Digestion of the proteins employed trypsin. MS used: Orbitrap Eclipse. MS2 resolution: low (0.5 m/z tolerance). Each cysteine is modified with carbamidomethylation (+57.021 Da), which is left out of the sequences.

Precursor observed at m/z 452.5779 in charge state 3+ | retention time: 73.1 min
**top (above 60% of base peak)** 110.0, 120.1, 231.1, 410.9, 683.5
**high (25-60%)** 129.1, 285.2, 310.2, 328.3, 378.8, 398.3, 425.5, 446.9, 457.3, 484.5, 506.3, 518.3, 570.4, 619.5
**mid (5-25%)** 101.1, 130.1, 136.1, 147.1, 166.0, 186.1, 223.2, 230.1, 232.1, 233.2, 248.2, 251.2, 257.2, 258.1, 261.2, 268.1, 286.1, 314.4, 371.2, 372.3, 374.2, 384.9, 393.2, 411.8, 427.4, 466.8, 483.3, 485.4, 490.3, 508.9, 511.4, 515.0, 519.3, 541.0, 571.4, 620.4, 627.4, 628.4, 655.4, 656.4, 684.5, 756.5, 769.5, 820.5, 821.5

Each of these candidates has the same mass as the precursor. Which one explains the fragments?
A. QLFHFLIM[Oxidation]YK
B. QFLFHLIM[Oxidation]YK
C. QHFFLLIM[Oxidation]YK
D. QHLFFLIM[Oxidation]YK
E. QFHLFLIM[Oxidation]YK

B - QFLFHLIM[Oxidation]YK.

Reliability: 0.99
Marked peaks: 101.1 a1; 110.0 immonium H; 120.1 immonium F; 136.1 immonium Y; 147.1 y1; 248.2 a2; 258.1 b2-H2O; 310.2 y2; 328.3 b5-H2O²⁺; 371.2 b3-H2O; 410.9 y6²⁺; 446.9 precursor-H2O³⁺; 457.3 y3; 484.5 y7²⁺; 518.3 b4-H2O; 519.3 b4-H2O 13C; 541.0 y8²⁺; 570.4 y4; 571.4 y4 13C; 683.5 y5; 684.5 y5 13C; 820.5 y6; 821.5 y6 13C